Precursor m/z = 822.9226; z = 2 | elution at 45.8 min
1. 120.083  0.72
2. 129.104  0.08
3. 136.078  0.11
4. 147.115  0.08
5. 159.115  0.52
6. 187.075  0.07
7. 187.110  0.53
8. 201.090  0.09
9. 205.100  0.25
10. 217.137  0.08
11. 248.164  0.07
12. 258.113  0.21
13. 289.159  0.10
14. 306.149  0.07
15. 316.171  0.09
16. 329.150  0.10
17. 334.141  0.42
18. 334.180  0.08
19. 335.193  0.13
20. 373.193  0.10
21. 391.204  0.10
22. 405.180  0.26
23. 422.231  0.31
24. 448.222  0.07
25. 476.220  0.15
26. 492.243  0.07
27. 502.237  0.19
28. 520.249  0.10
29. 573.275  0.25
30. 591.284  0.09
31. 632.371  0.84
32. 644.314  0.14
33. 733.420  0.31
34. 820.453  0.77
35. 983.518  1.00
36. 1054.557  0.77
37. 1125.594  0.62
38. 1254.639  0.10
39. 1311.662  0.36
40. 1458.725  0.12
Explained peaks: 120.083 imm(F) | 129.104 y1-H2O | 136.078 imm(Y) | 147.115 y1 | 159.115 a2 | 187.075 internal GE | 187.110 b2 | 201.090 internal EA | 205.100 internal FG | 248.164 y2 | 258.113 internal GEA | 306.149 internal AAY | 316.171 b3-H2O | 329.150 internal GEAA | 334.180 b3 | 335.193 y3 | 373.193 b4-H2O | 391.204 b4 | 405.180 internal FGEA | 422.231 y4 | 502.237 b5-H2O | 520.249 b5 | 573.275 b6-H2O | 591.284 b6 | 632.371 y6 | 644.314 b7-H2O | 733.420 y7 | 820.453 y8 | 983.518 y9 | 1054.557 y10 | 1125.594 y11 | 1254.639 y12 | 1311.662 y13 | 1458.725 y14
Possible identities:
* SVFGEAAYSTPISSTK | 0.99
Modifications: none; Precursor mass error: +16.0 ppm; Explained intensity: 91%; Source protein: 3-oxoacyl-[acyl-carrier-protein] synthase 2 (fabF, A0A1D2KUI8); Position in protein: 319-334; Organism: Brochothrix thermosphacta

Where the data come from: Experimental condition: material: bacterial cells; medium: meat simulation medium; time: exponential growth phase. Cleaved with trypsin. Precursors were fragmented using HCD; instrument: Q Exactive HF-X.